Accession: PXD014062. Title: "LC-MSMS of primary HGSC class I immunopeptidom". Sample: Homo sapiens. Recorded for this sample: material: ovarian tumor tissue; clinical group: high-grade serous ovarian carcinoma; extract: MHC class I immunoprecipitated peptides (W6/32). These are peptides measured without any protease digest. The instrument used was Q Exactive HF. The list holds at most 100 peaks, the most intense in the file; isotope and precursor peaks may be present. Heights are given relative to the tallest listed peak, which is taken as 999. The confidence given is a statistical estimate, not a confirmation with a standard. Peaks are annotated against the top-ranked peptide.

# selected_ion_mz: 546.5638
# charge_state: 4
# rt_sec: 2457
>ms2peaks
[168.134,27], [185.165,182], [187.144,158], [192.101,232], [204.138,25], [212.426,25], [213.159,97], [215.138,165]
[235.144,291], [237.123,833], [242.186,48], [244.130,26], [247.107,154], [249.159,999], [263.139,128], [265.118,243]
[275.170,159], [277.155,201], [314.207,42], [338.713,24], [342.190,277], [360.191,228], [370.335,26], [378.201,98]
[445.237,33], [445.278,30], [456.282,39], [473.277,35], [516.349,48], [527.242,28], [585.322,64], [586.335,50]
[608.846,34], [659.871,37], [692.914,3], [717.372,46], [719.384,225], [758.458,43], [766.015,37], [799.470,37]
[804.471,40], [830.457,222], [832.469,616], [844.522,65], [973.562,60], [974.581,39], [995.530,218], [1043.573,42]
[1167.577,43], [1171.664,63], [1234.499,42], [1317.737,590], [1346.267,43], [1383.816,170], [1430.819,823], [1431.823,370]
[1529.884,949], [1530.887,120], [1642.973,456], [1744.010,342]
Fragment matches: 275.170 (y2+); 516.349 (y4+); 844.522 (y7+); 973.562 (y8+); 608.846 (y10++); 1317.737 (y11+); 1430.819 (y12+); 1529.884 (y13+); 1642.973 (y14+); 1744.010 (y15+); 277.155 (b2+); 249.159 (a2+); 185.165 (int. LV-CO); 187.144 (int. TL-CO); 213.159 (int. LV); 215.138 (int. TL); 237.123 (int. YT-CO); 242.186 (int. KL); 244.130 (int. DK); 247.107 (int. YT-H2O); 265.118 (int. YT); 314.207 (int. TLV); 360.191 (int. LYT-H2O); 378.201 (int. LYT); 1431.823 (y12+ M+1); 1530.887 (y13+ M+1)
ID: YLYTLVITDKEKAEKLKQ, probability 99%
Mods: none
Calculated monoisotopic mass: 2182.2249 Da
Mass error: +0.5 ppm
Share of listed intensity explained: 69%
Bond coverage: 11 of 17
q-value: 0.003
Protein's organism: Homo sapiens
Precursor neutral mass: 2182.226 Da
Order not fixed by the main ion series: Y1-L2, D9-K10, K12-E14, K15-L16, K17-Q18